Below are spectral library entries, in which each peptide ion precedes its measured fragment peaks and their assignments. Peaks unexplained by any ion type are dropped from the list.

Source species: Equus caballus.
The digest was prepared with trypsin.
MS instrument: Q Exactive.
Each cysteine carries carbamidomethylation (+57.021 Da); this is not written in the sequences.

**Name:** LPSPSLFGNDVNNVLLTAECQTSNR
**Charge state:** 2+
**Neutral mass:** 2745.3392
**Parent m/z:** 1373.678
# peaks
[120.081, 12] imm F / [175.118, 19] y1 / [183.149, 19] a2 / [185.092, 15] PS internal / [211.144, 16] b2
[280.165, 14] b3-H2O / [298.175, 26] b3 / [376.193, 25] y3 / [445.245, 10] PSLF internal / [464.250, 16] b5-H2O
[477.241, 24] y4 / [482.261, 14] b5 / [567.351, 16] a6 / [595.345, 18] b6 / [605.299, 17] y5
[629.328, 12] PSPSLF internal / [714.418, 13] a7 / [724.398, 6] b7-H2O / [742.412, 15] b7 / [765.330, 49] y6
[894.371, 40] y7 / [913.479, 10] b9 / [965.410, 61] y8 / [1028.504, 21] b10 / [1066.457, 100] y9
[1179.539, 64] y10 / [1216.587, 16] y22-NH3^2 / [1225.092, 46] y22^2 / [1260.088, 9] y23-NH3^2 / [1268.610, 16] y23^2
[1292.625, 71] y11 / [1308.619, 11] y24-NH3^2 / [1317.129, 20] y24^2 / [1364.669, 13] prec-H2O^2 / [1365.169, 40] prec-NH3^2
[1391.686, 15] y12 / [1454.724, 15] b14 / [1455.727, 15] b14 iso1 / [1505.733, 13] y13 / [1567.802, 10] b15
[1619.771, 37] y14 / [1680.895, 9] b16 / [1718.842, 16] y15 / [2004.926, 15] y18
ID confidence: confident

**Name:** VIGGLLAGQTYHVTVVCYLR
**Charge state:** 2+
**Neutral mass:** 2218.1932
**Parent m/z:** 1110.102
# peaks
[110.071, 34] imm H / [136.075, 43] imm Y / [175.119, 53] y1 / [185.165, 37] a2 / [228.134, 59] IGG internal
[327.202, 70] b4 / [341.218, 79] IGGL internal / [412.291, 43] a5 / [440.285, 68] b5 / [611.296, 20] y4
[624.407, 14] b7 / [710.363, 54] y5 / [798.403, 42] y13^2 / [809.433, 37] y6 / [833.923, 42] y14^2
[890.468, 16] y15^2 / [910.480, 61] y7 / [1004.024, 83] y18^2 / [1009.544, 52] y8 / [1101.089, 20] prec-H2O^2
[1101.591, 71] prec-NH3^2 / [1146.604, 77] y9 / [1309.679, 45] y10 / [1410.721, 82] y11 / [1538.775, 38] y12
[1595.790, 100] y13 / [1666.843, 66] y14 / [1779.917, 34] y15
ID confidence: confident

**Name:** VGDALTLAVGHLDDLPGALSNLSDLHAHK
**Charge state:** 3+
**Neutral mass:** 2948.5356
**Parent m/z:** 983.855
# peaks
[110.071, 34] imm H / [129.102, 17] a2 / [147.112, 12] y1 / [155.081, 29] PG internal / [209.103, 12] HA internal
[226.118, 46] PGA internal / [244.092, 16] GDA internal / [266.161, 14] y2-H2O / [272.123, 43] b3 / [284.171, 28] y2
[315.165, 23] a4 / [329.181, 15] GALS internal / [339.201, 21] LPGA internal / [343.161, 35] b4 / [355.208, 23] y3
[357.175, 23] GDAL internal / [426.233, 13] PGALS internal / [428.249, 20] a5 / [456.244, 27] b5 / [492.267, 25] y4
[539.281, 19] b6-H2O / [557.291, 12] b6 / [605.351, 38] y5 / [617.829, 17] y11^2 / [652.364, 17] b7-H2O
[689.354, 16] b14^2 / [721.379, 19] y14-H2O^2 / [723.404, 14] b8-H2O / [730.384, 100] y14^2 / [741.416, 15] b8
[807.409, 56] y7 / [920.495, 22] y8 / [1034.539, 36] y9 / [1035.542, 42] y9 iso1 / [1055.538, 36] y20^2
[1105.072, 16] y21^2 / [1105.571, 32] y21^2 iso1 / [1121.567, 85] y10 / [1140.588, 29] y22^2 / [1197.128, 16] y23^2
[1197.632, 29] y23^2 iso1 / [1234.653, 27] y11 / [1247.654, 42] y24^2 / [1362.709, 19] y13 / [1377.698, 39] b14
[1459.762, 58] y14 / [1490.782, 79] b15
ID confidence: confident

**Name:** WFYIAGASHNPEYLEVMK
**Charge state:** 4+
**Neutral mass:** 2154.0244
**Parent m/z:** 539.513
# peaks
[102.055, 11] imm E / [104.053, 12] imm M / [110.071, 27] imm H / [120.081, 5] imm F / [129.065, 7] AG internal
[129.102, 26] y1-H2O / [130.086, 20] y1-NH3 / [136.075, 100] imm Y / [147.113, 41] y1 / [159.091, 42] imm W
[225.098, 22] SH internal / [243.133, 11] LE internal / [249.159, 24] YI-CO internal / [252.109, 14] HN internal / [260.142, 5] y2-H2O
[277.154, 18] YI internal / [278.153, 50] y2 / [283.144, 25] FY-CO internal / [306.159, 72] a2 / [311.139, 10] FY internal
[334.154, 88] b2 / [339.141, 16] SHN internal / [342.201, 11] LEV internal / [353.155, 12] GASH internal / [377.221, 23] y3
[488.253, 14] y4-H2O / [497.218, 68] b3 / [506.263, 33] y4 / [565.756, 6] b10-NH3^2 / [582.306, 6] a4
[610.303, 8] b4 / [619.346, 22] y5 / [632.290, 9] PEYLE internal / [665.303, 5] y11-NH3^2 / [731.360, 5] PEYLEV internal
[737.852, 21] y13^2 / [738.353, 24] b6 / [782.410, 29] y6 / [1008.503, 26] y8 / [1122.542, 5] y9
ID confidence: confident

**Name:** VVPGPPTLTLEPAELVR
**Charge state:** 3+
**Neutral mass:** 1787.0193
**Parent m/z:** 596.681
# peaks
[102.055, 14] imm E / [127.086, 3] PG-CO internal / [141.102, 4] PA-CO internal / [155.081, 15] PG internal / [169.097, 3] PA internal
[171.149, 47] a2 / [175.118, 14] y1 / [187.143, 12] TL-CO internal / [199.143, 23] b2 / [215.139, 8] TL internal
[243.133, 9] LE internal / [252.134, 3] PGP internal / [278.149, 7] PPT-H2O internal / [296.159, 2] PPT internal / [298.139, 3] EPA internal
[342.704, 29] y6^2 / [349.186, 2] PGPP internal / [387.270, 11] y3 / [450.234, 7] PGPPT internal / [516.312, 11] y4
[563.316, 14] PGPPTL internal / [587.350, 15] y5 / [684.402, 100] y6 / [718.408, 12] y13^2 / [813.443, 17] y7
[926.526, 8] y8 / [1338.757, 3] y12 / [1339.758, 4] y12 iso1
ID confidence: confident